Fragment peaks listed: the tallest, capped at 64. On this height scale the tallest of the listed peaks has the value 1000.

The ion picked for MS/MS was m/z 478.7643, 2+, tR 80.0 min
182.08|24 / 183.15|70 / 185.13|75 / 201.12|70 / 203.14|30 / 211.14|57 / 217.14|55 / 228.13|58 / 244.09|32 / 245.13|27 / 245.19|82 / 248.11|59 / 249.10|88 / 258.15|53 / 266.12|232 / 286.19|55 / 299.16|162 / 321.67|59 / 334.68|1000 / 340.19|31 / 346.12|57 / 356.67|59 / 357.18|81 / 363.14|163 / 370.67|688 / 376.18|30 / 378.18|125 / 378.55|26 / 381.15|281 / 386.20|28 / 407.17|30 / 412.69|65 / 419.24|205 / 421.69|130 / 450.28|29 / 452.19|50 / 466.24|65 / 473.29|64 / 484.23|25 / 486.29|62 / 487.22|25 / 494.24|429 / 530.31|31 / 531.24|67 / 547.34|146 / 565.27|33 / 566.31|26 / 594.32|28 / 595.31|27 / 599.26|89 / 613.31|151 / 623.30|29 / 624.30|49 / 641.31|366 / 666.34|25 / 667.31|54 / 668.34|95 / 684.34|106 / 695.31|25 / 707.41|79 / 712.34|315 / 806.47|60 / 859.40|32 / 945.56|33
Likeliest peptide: HQDLFAIL (0.95)
Modified residues: none; Molecular formula: C45H69N11O12; Calculated mass: 955.5127 Da; Intensity explained: 37%; Cleavages seen: 5 of 7; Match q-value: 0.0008; Observed mass: 955.514 Da
Peak labels:
ion	m/z
y2	245.19
b2-H2O	248.11
b2-NH3	249.10
b2	266.12
b6++	356.67
int(QDL)	357.18
b3-H2O	363.14
int(DLF)	376.18
b3	381.15
a4	466.24
b4	494.24
a5	613.31
b5	641.31
a6	684.34
b6-NH3	695.31
b6	712.34

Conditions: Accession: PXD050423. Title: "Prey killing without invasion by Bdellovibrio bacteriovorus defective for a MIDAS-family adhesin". Sample details: organism: Escherichia coli prey with Bdellovibrio bacteriovorus predator; strain: B. bacteriovorus HD100 Δbd0875 on E. coli S17-1; material: empty bdelloplasts enriched by Percoll gradient; genotype: predator deletion of bd0875 (MIDAS adhesin). Protein digestion was performed with trypsin. Instrument: Q Exactive, HCD.